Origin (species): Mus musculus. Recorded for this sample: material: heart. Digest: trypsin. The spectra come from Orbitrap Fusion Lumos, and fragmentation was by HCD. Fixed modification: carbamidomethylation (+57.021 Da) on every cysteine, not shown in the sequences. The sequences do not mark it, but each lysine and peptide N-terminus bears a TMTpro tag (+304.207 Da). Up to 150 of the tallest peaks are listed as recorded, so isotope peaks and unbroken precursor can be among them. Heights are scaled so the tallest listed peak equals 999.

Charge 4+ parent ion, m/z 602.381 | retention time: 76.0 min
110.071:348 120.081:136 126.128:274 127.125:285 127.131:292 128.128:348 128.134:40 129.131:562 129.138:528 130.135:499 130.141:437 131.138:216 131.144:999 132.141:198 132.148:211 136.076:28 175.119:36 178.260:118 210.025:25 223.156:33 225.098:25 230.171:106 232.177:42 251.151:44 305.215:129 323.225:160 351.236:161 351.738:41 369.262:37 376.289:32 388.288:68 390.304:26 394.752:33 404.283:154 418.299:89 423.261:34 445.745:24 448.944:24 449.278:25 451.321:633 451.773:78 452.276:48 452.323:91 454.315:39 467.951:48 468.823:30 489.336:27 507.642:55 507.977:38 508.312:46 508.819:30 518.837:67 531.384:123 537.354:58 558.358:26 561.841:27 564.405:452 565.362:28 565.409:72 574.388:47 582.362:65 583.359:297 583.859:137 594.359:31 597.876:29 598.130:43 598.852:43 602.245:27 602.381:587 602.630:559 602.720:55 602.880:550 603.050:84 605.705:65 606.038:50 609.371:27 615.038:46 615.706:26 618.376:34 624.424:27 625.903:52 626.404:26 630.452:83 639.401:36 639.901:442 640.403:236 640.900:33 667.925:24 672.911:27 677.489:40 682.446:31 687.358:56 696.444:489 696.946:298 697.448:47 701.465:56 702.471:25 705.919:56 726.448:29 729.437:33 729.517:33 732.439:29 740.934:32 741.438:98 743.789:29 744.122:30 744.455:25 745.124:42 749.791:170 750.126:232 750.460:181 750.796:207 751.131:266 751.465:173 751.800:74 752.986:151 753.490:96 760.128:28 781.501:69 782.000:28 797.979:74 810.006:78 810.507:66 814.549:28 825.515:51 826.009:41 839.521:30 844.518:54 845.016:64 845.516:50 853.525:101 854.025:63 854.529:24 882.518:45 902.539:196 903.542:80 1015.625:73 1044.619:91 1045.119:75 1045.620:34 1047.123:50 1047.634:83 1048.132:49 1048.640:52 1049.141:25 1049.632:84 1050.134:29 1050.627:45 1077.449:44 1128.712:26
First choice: KGLEELLIGGSHLK - 0.99
Theoretical neutral mass: 2405.4828 Da | Matched intensity: 71% | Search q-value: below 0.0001 | From protein: Collagen alpha-1(VI) chain (Col6a1, Q04857) | Protein positions: 134-147
Fragment annotation: y1 (451.321), y2 (564.405), y3 (701.465), y3++ (351.236), y4++ (394.752), y5++ (423.261), y6 (902.539), y6++ (451.773), y7 (1015.625), y7++ (508.312), y8 (1128.712), b1++ (369.262), b3++ (454.315), b4++ (518.837), b5++ (583.359), b6++ (639.901), b7++ (696.444), b8++ (752.986), b9++ (781.501), b10++ (810.006), b11++ (853.525), b12+++ (615.038), y11-H2O++ (741.438), y12-H2O++ (797.979), b11-H2O++ (844.518), b11-NH3++ (845.016), p-H2O++++ (597.876), p++++ (602.381), internal HL-CO (223.156), internal SH (225.098), internal HL (251.151), immonium H (110.071), tag ion (305.215), reporter ion (126.128), reporter ion (127.125), reporter ion (127.131), reporter ion (128.128), reporter ion (128.134), reporter ion (129.131), reporter ion (129.138), reporter ion (130.135), reporter ion (130.141), reporter ion (131.138), reporter ion (131.144), reporter ion (132.141), reporter ion (132.148), y3++ iso1 (351.738), y6++ iso1 (452.276), y1 iso1 (452.323), y2 iso1 (565.409), b5++ iso1 (583.859), p-H2O++++ iso1 (598.130), p++++ iso1 (602.630), p++++ iso2 (602.880), b6++ iso1 (640.403), b6++ iso2 (640.900), b7++ iso1 (696.946), b7++ iso2 (697.448), y3 iso1 (702.471), b8++ iso1 (753.490), b9++ iso1 (782.000), b10++ iso1 (810.507), b11-NH3++ iso1 (845.516), b11++ iso1 (854.025), b11++ iso2 (854.529), y6 iso1 (903.542)